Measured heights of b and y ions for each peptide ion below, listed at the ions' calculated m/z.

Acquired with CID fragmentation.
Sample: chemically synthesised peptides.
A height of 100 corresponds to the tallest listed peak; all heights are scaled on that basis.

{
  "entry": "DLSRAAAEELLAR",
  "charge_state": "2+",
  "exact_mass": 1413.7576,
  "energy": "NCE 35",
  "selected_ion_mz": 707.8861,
  "mass_to_charge": [229.118, 472.251, 550.315, 585.312, 593.831, 601.367, 614.326, 650.373, 685.363, 730.409, 801.446, 814.405, 872.484, 943.521, 1056.532, 1169.616, 1240.653],
  "i": [1, 16, 1, 2, 5, 9, 2, 100, 3, 4, 6, 8, 8, 25, 6, 6, 7],
  "ann": ["b2", "b4", "y10 2+", "b11 2+", "y11 2+", "y5", "b6", "y12 2+", "b7", "y6", "y7", "b8", "y8", "y9", "b10", "b11", "b12"]
}

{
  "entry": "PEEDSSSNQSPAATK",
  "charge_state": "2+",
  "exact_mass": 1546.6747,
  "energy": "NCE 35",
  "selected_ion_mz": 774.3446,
  "mass_to_charge": [227.103, 248.160, 319.198, 356.145, 390.235, 452.230, 471.172, 487.287, 539.262, 558.204, 574.320, 645.236, 661.297, 702.378, 725.818, 732.268, 816.421, 846.311, 903.453, 974.370, 990.485, 1061.402, 1077.517, 1158.455, 1192.544, 1229.492, 1300.529, 1321.587, 1401.576, 1450.629],
  "i": [12, 11, 17, 29, 6, 2, 63, 100, 3, 22, 88, 10, 4, 28, 5, 6, 42, 13, 71, 29, 75, 34, 92, 3, 53, 12, 21, 70, 10, 8],
  "ann": ["b2", "y2", "y3", "b3", "y4", "y9 2+", "b4", "y5", "y11 2+", "b5", "y6", "b6", "y13 2+", "y7", "y14 2+", "b7", "y8", "b8", "y9", "b9", "y10", "b10", "y11", "b11", "y12", "b12", "b13", "y13", "b14", "y14"]
}

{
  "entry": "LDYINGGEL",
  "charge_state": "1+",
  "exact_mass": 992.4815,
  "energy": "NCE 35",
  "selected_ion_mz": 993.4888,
  "mass_to_charge": [375.187, 392.182, 489.230, 505.266, 602.314, 619.309, 676.330, 733.352, 765.378, 862.394, 880.405],
  "i": [3, 2, 15, 4, 13, 30, 7, 13, 7, 100, 9],
  "ann": ["y4", "b3", "y5", "b4", "y6", "b5", "b6", "b7", "y7", "b8", "y8"]
}

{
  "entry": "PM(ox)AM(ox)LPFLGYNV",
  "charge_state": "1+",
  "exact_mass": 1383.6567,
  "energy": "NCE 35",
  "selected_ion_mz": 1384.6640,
  "mass_to_charge": [463.168, 565.298, 576.252, 673.305, 809.419, 820.373, 922.503, 933.457, 990.479, 1069.539, 1140.576, 1153.542, 1267.585, 1287.611],
  "i": [4, 5, 18, 6, 100, 16, 29, 59, 21, 3, 16, 60, 49, 2],
  "ann": ["b4", "y5", "b5", "b6", "y7", "b7", "y8", "b8", "b9", "y9", "y10", "b10", "b11", "y11"]
}

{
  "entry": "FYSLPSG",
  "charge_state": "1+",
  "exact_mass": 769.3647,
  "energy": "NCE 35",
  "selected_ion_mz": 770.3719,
  "mass_to_charge": [260.124, 311.139, 373.208, 398.171, 460.240, 511.255, 608.308, 623.304, 695.340],
  "i": [100, 32, 17, 40, 41, 56, 13, 5, 14],
  "ann": ["y3", "b2", "y4", "b3", "y5", "b4", "b5", "y6", "b6"]
}

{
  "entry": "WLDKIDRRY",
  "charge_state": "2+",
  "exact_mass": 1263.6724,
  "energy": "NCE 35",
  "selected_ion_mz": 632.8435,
  "mass_to_charge": [182.081, 272.150, 300.171, 338.182, 415.198, 425.748, 464.256, 483.262, 494.283, 539.804, 542.307, 543.293, 609.310, 656.377, 722.394, 771.404, 850.489, 927.505],
  "i": [3, 8, 3, 14, 8, 76, 1, 12, 75, 5, 47, 26, 3, 5, 1, 100, 1, 3],
  "ann": ["y1", "b4 2+", "b2", "y2", "b3", "y6 2+", "b7 2+", "y7 2+", "y3", "y8 2+", "b8 2+", "b4", "y4", "b5", "y5", "b6", "y6", "b7"]
}

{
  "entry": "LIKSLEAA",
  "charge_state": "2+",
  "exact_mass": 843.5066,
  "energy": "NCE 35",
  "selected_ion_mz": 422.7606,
  "mass_to_charge": [161.092, 227.175, 290.135, 342.718, 355.270, 366.219, 378.237, 442.302, 490.251, 555.386, 618.346, 684.429, 731.430, 755.466],
  "i": [10, 35, 4, 3, 5, 2, 51, 2, 6, 6, 100, 22, 6, 17],
  "ann": ["y2", "b2", "y3", "b6 2+", "b3", "y7 2+", "b7 2+", "b4", "y5", "b5", "y6", "b6", "y7", "b7"]
}

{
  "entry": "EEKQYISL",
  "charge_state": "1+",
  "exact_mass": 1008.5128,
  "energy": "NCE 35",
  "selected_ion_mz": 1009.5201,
  "mass_to_charge": [387.187, 515.246, 623.340, 678.309, 751.435, 791.393, 878.425, 880.477],
  "i": [6, 26, 11, 29, 32, 100, 44, 15],
  "ann": ["b3", "b4", "y5", "b5", "y6", "b6", "b7", "y7"]
}

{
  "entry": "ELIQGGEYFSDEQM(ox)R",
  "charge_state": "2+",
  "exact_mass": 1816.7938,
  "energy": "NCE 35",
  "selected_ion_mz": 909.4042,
  "mass_to_charge": [322.154, 356.218, 450.213, 484.277, 541.298, 546.227, 579.255, 598.320, 667.770, 694.282, 727.362, 731.799, 781.315, 788.341, 844.883, 890.425, 928.383, 1037.494, 1091.446, 1124.526, 1220.489, 1239.553, 1277.510, 1334.532, 1368.595, 1462.590, 1496.654, 1575.674, 1643.689],
  "i": [3, 4, 11, 6, 3, 1, 20, 2, 2, 28, 11, 68, 100, 58, 2, 15, 80, 21, 79, 7, 16, 8, 30, 85, 6, 16, 3, 2, 3],
  "ann": ["y2", "b3", "y3", "b4", "b5", "y8 2+", "y4", "b6", "y11 2+", "y5", "b7", "y12 2+", "y6", "y13 2+", "y14 2+", "b8", "y7", "b9", "y8", "b10", "y9", "b11", "y10", "y11", "b12", "y12", "b13", "y13", "b14"]
}

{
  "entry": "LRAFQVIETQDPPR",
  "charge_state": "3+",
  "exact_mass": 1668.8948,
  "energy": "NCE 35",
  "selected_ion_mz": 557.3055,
  "mass_to_charge": [175.119, 185.116, 244.653, 270.192, 272.172, 306.659, 308.682, 341.230, 357.182, 358.216, 369.224, 414.758, 421.704, 478.246, 479.279, 484.251, 488.298, 527.780, 529.803, 593.833, 612.310, 616.357, 651.346, 699.872, 700.862, 713.358, 715.425, 748.399, 828.509, 842.400, 955.484, 957.552, 1058.599, 1301.685],
  "i": [2, 4, 1, 1, 6, 1, 3, 2, 13, 16, 100, 28, 7, 12, 22, 70, 1, 4, 36, 74, 21, 10, 99, 8, 2, 27, 45, 3, 26, 35, 4, 13, 3, 2],
  "ann": ["y1", "y3 2+", "b4 2+", "b2", "y2", "y5 2+", "b5 2+", "b3", "y6 2+", "b6 2+", "y3", "b7 2+", "y7 2+", "y8 2+", "b8 2+", "y4", "b4", "y9 2+", "b9 2+", "b10 2+", "y5", "b5", "b11 2+", "b12 2+", "y12 2+", "y6", "b6", "b13 2+", "b7", "y7", "y8", "b8", "b9", "b11"]
}